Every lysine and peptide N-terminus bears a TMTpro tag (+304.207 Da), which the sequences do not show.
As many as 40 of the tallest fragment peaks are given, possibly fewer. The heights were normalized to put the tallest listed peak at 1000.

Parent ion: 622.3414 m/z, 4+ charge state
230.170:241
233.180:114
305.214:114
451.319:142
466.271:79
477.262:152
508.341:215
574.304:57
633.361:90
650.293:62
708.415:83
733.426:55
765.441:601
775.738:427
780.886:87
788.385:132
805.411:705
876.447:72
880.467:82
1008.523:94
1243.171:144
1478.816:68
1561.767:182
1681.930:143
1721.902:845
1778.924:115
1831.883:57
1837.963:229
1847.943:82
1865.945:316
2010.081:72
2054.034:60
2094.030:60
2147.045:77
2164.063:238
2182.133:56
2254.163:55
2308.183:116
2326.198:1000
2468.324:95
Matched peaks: 451.319 is y1, 508.341 is y2, 708.415 is y4, 765.441 is y5, 880.467 is y6, 1008.523 is y8, 1681.930 is y12, 2010.081 is y15, 477.262 is b2, 633.361 is b3, 805.411 is b5, 876.447 is b6, 1478.816 is b9, 1721.902 is b12, 1778.924 is b13, 1865.945 is b14, 788.385 is b5-NH3, 1847.943 is b14-H2O, 1837.963 is a14, 305.214 is cleaved tag
Interpretation: GDRGDAGP(+15.99)KGADGSP(+15.99)GK (leaning)
Precursor neutral mass: 2485.336 Da

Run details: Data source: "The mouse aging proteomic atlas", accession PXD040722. The sample analysed here came from Mus musculus. Sample conditions: strain: C57BL/6J; genotype: wild type; mixed in run: ages 6, 15, 24 and 30 months. Enzyme: trypsin. Instrument used: Orbitrap Fusion Lumos.